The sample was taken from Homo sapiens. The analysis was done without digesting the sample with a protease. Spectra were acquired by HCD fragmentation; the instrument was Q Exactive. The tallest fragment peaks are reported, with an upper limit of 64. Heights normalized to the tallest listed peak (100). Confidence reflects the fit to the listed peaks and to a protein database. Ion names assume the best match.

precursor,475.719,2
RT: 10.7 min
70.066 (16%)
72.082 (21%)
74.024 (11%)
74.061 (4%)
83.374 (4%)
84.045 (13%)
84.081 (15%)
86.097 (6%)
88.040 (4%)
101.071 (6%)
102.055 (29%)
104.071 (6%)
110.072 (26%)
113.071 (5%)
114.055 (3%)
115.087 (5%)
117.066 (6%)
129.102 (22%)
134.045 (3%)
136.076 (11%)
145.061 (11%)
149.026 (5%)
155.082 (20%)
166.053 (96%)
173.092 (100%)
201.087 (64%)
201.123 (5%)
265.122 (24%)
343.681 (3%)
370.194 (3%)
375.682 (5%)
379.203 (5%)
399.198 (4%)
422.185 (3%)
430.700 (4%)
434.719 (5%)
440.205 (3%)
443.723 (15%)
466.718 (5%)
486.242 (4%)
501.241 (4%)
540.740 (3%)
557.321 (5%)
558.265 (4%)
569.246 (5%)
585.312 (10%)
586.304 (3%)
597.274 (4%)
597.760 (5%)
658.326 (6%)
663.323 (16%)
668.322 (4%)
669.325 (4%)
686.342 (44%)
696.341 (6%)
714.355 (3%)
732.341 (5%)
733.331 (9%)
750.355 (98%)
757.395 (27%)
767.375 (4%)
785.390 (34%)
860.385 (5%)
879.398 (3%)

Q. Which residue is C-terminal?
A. The residue is methionine (M).

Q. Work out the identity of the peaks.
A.
72.08,imm. V
84.05,imm. E-18
101.07,imm. Q
102.06,imm. E
117.07,internal SG-28
145.06,internal SG
166.05,y1
173.09,a2
201.09,b2
201.12,y2-64
265.12,y2
343.68,y7-64^2
375.68,y7^2
440.21,y8^2
443.72,precursor-64^2
466.72,precursor-18^2
501.24,b5
558.27,b6
663.32,y6
732.34,y7-18
733.33,y7-17
750.36,y7
757.40,a8
767.38,b8-18
785.39,b8
879.40,y8

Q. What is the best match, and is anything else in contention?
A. AESGRGQVM[+15.9949]
Conf.: 90%
Other candidates: -

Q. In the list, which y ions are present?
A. y1, y2, y6, y7 and y8.

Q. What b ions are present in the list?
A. b2, b5, b6 and b8.

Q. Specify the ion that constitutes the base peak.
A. The peak at m/z 173.092 comes from a2, that is, the first 2 residues (AE), charge 1+, minus CO.